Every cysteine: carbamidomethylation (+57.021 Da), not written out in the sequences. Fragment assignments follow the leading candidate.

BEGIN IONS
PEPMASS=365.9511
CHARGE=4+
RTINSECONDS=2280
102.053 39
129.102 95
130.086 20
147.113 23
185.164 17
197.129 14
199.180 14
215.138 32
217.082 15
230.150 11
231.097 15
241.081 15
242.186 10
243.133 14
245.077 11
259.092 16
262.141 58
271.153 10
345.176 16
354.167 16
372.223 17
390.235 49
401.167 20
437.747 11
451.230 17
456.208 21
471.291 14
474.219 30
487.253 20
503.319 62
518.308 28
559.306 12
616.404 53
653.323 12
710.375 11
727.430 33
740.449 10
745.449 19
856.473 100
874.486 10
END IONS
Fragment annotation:
y1+ +K: 147.113
y2+ +D: 262.141
y3+ +K: 390.235
y4+ +L: 503.319
y5+ +L: 616.404
y6+ +E: 745.449
y7+ +E: 874.486
y7++: 437.747
b2+ +TK: 230.150
b3+ +D: 345.176
b4+ +E: 474.219
y1-H2O+: 129.102
y1-NH3+: 130.086
y3-H2O+: 372.223
y6-H2O+: 727.430
y7-H2O+: 856.473
b4-H2O+: 456.208
int(EL-CO): 215.138
int(DE-CO): 217.082
int(EE-CO): 231.097
int(EE-H2O): 241.081
int(LK): 242.186
int(EL): 243.133
int(DE): 245.077
int(EE): 259.092
Candidate peptides:
* TKDELEELLKDK	99%
Chemical formula: C63H109N15O24
Bonds covered: 10 of 11
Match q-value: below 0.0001
Order taken from the database: T1-K2

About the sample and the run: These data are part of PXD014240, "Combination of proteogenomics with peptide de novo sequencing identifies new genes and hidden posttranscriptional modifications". Organism of origin: Sordaria macrospora. Sample conditions: strain: R19027 (wild type); genotype: wild type; genome: PRJNA391581; material: mycelium; time: 7 days; medium: BMM liquid medium; method: trypsin digestion, pH 8. Digestion was done with trypsin.